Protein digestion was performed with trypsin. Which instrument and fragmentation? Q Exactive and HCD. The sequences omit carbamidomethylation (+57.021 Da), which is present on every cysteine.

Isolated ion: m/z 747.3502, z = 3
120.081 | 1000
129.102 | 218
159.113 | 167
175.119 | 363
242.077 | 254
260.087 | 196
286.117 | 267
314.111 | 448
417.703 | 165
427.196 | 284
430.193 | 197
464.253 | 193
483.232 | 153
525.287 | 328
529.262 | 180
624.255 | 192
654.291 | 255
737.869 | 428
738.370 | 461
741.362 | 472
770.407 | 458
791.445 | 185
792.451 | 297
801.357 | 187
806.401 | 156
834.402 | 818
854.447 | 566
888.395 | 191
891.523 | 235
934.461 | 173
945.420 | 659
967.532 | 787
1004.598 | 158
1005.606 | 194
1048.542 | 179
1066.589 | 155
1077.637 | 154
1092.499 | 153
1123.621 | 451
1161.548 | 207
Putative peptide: RNPDGNFSGFSVQPLADM(ox)SGK - highly likely, 90%
Modifications: oxidation on M18
Intensity explained: 39%
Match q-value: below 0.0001
Precursor neutral mass: 2239.029 Da
Residues the ladder does not order: R1-D4, G5-N6, S11-Q13, P14-L15, A16-K21
Peak identities:
120.081,imm F
129.102,y1-H2O
417.703,y8 2+
483.232,b4
624.255,y6
654.291,b6
741.362,prec-H2O 3+
770.407,y8-CH4SO
801.357,b7
834.402,y8
888.395,b8
945.420,b9
1092.499,b10